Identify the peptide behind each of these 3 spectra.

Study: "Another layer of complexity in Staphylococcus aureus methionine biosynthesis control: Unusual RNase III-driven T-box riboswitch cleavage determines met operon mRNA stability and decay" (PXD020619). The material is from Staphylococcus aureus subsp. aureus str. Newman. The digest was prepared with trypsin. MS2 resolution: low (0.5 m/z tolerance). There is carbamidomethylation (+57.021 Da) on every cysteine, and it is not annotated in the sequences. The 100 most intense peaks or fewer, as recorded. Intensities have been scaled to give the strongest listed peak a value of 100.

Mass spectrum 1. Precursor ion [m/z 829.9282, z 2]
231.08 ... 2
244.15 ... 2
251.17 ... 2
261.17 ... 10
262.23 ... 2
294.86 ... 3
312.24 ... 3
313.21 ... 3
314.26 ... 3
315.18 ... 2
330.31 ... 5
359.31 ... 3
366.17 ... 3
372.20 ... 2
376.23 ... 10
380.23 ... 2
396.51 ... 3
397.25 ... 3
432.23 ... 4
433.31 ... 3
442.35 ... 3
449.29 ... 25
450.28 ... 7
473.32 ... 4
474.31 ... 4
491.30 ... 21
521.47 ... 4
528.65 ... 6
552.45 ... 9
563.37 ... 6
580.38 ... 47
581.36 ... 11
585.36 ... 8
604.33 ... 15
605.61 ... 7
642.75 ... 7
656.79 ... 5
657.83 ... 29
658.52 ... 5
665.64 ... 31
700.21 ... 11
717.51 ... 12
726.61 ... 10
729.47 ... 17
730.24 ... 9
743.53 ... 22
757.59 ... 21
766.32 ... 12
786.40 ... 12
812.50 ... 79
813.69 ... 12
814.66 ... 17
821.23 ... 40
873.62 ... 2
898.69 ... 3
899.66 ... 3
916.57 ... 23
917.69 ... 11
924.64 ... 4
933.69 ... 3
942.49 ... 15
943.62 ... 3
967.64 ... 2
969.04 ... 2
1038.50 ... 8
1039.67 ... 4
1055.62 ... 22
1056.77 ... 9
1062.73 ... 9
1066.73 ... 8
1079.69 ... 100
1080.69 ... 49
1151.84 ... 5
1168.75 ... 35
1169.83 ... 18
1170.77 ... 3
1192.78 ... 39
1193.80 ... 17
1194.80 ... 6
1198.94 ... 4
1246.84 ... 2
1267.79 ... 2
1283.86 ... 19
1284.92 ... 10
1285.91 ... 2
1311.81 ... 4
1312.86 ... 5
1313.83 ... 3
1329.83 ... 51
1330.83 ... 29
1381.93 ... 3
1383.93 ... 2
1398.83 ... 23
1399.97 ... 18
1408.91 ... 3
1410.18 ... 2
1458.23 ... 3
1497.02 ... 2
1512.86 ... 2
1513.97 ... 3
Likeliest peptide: SNKHIYAQIIDDNK, 99%
Matched intensity: 72% | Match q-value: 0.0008
Peak identities:
y(9)	1079.69
y(11)	1329.83
y(9) 13C	1080.69
b(5)	580.38
p-H2O^2	821.23
y(10)	1192.78
b(10)	1168.75
y(11)^2	665.64
y(11) 13C	1330.83
b(4)-H2O	449.29
b(12)	1398.83
y(8)	916.57
b(9)	1055.62
b(6)	743.53
y(4)	491.30
b(11)	1283.86
b(12) 13C	1399.97
b(10) 13C	1169.83
y(10) 13C	1193.80
b(7)	814.66
y(12)^2	729.47
y(5)	604.33
b(8)	942.49
y(6)	717.51
y(8) 13C	917.69
b(5) 13C	581.36
b(12)^2	700.21
b(11) 13C	1284.92
y(2)	261.17
y(3)	376.23
b(6)-NH3	726.61
b(9) 13C	1056.77
a(5)	552.45
y(9)-NH3	1062.73
b(5)-NH3	563.37
y(11)-NH3	1312.86
b(3)	330.31
b(10)-NH3	1151.84
b(8)-H2O	924.64
y(4)-H2O	473.32
y(11)-H2O	1311.81
b(12)-NH3	1381.93
b(3)-H2O	312.24
y(8)-NH3	899.66
y(3)-NH3	359.31
b(8) 13C	943.62
y(11)-NH3 13C	1313.83
y(8)-H2O	898.69
b(13) 13C	1513.97
b(13)	1512.86

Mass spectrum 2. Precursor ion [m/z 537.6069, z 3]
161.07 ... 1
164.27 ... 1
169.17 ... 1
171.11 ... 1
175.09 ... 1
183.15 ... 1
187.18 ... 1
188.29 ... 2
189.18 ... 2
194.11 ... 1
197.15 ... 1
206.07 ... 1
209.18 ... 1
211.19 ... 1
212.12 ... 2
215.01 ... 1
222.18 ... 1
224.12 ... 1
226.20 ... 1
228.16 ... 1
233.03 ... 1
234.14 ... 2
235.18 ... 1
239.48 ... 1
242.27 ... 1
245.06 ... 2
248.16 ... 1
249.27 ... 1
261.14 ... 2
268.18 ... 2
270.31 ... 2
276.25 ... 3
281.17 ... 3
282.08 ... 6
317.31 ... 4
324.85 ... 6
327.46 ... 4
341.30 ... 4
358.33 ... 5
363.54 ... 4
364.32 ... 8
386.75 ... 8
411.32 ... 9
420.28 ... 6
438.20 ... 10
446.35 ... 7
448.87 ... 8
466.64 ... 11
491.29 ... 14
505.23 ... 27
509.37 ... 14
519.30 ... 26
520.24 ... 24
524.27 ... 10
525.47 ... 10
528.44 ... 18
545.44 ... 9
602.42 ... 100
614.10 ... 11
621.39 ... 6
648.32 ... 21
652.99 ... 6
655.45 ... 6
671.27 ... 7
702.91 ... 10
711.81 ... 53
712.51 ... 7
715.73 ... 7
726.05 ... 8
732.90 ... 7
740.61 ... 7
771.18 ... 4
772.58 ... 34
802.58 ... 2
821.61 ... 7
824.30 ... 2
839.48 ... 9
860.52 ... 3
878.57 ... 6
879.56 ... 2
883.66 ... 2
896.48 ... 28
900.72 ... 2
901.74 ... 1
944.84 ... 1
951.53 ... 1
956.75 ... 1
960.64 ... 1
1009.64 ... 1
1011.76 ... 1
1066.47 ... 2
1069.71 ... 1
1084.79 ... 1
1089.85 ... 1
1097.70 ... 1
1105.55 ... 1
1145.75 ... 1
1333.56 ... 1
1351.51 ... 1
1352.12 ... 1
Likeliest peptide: TSPYDFQGLGVEGLK, 99%
Matched intensity: 54% | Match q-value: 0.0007
Peak identities:
y(6)	602.42
y(13)^2	711.81
y(8)	772.58
b(8)	896.48
b(9)^2	505.23
y(5)-NH3	528.44
y(13)-H2O^2	702.91
y(10)^2	524.27
y(5)	545.44
b(7)	839.48
b(7)-H2O^2	411.32
b(8)^2	448.87
y(8)^2	386.75
b(14)^2	732.90
y(4)	446.35
b(7)^2	420.28
y(7)^2	358.33
y(3)	317.31
y(9)-NH3	883.66
b(10)	1066.47
b(2)	189.18

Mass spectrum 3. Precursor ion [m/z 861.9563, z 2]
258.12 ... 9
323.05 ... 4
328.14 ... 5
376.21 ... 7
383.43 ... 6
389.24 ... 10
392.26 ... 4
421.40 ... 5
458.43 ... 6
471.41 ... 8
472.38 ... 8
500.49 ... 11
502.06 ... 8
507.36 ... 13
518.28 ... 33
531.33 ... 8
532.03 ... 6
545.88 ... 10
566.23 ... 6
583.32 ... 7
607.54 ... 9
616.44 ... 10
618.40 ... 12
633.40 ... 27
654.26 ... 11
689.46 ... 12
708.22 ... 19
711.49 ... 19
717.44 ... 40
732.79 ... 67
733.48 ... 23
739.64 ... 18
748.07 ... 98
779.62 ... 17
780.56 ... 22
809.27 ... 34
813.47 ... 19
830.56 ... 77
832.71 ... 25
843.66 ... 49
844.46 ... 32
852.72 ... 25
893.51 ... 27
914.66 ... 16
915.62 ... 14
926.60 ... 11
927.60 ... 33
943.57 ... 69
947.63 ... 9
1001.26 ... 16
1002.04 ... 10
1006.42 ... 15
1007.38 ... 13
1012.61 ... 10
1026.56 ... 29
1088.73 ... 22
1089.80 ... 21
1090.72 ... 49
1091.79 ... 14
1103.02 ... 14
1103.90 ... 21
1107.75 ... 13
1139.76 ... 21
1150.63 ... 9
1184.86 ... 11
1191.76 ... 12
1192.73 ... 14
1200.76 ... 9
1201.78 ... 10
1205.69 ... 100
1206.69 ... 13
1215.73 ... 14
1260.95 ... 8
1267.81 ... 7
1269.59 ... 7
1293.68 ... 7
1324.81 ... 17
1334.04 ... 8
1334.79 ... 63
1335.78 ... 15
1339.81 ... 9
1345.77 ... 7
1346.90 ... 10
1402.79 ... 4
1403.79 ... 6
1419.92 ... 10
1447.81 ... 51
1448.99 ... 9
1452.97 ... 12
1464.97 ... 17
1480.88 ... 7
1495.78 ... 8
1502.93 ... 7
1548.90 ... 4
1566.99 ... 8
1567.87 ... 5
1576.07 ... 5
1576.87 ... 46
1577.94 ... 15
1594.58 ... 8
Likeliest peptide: RNPYSVILFDEIEK, 99%
Matched intensity: 43% | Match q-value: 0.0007
Peak identities:
b(10)	1205.69
b(7)	830.56
b(8)	943.57
b(11)	1334.79
b(12)	1447.81
b(9)	1090.72
b(13)	1576.87
b(6)	717.44
y(4)	518.28
y(5)	633.40
y(7)	893.51
y(6)	780.56
b(7)-NH3	813.47
b(13) 13C	1577.94
b(11) 13C	1335.78
y(10)	1192.73
b(9) 13C	1091.79
b(10) 13C	1206.69
b(5)	618.40
a(6)	689.46
y(12)	1452.97
b(8)-NH3	926.60
b(9)^2	545.88
y(3)	389.24
b(12) 13C	1448.99
y(13)	1566.99
b(4)	531.33
b(8)^2	472.38
y(13) 13C	1567.87